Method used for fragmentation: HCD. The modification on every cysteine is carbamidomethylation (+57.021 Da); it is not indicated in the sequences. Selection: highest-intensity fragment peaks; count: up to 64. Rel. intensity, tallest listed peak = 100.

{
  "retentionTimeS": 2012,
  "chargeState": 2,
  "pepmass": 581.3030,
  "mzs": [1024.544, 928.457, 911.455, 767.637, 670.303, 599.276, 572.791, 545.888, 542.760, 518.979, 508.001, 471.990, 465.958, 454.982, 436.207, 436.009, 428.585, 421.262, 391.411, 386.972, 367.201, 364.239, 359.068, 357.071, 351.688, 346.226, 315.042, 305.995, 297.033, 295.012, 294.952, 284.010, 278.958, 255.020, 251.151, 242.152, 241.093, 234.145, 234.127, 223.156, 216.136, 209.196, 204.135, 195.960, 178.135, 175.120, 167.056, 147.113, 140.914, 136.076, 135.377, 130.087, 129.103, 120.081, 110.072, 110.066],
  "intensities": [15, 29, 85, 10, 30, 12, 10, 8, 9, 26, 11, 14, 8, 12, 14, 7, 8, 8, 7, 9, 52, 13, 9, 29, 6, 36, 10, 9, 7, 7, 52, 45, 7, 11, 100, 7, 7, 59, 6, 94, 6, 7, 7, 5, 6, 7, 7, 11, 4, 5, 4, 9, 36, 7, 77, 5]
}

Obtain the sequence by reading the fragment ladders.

The neutral mass of the precursor (m/z 581.3030, 2+) is 1160.591 Da.

y-ion ladder, read starting at the C-terminus, from H2O plus a proton (19.018):
y1 147.113: +128.095 = K
y2 234.145: +87.032 = S
y4 436.207: +202.062 = perhaps A + M, or D + S (order unknown)
y5 599.276: +163.069 = Y
y6 670.303: +71.027 = A
y8 911.455: +241.152 = perhaps L/I + Q (order unknown)
y9 1024.544: +113.089 = L/I
Mass difference, last y ion to MH+: 137.05 = H

b series (read from the N-terminus; start 1.007, a proton):
b2 251.151: +250.144 = perhaps H + L/I (order unknown)
b3 364.239: +113.088 = L/I
b? 928.457: +564.218 = residues left unassigned
Step from the last b ion to MH+ less water: 215.13 = perhaps K + S (order unknown)

Joining the ladders at b 364.239 and y 670.303: 128.06 = Q

That gives HLLQAY(202.062 Da)SK; these steps do not settle the rest. Any L could be I.

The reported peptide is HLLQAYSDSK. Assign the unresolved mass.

202.062 = SD (calculated 202.059)
The peptide's calculated mass is 1160.583 Da.

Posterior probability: 0.99
Assigned peaks: imm(H) (110.072) | y1-H2O (129.103) | y1-NH3 (130.087) | imm(Y) (136.076) | y1 (147.113) | y2-H2O (216.136) | a2 (223.156) | y2 (234.145) | LQ internal (242.152) | b2 (251.151) | b3-H2O (346.226) | b3 (364.239) | y4 (436.207) | precursor-NH3(2+) (572.791) | y5 (599.276) | y6 (670.303) | y8 (911.455) | b8 (928.457) | y9 (1024.544)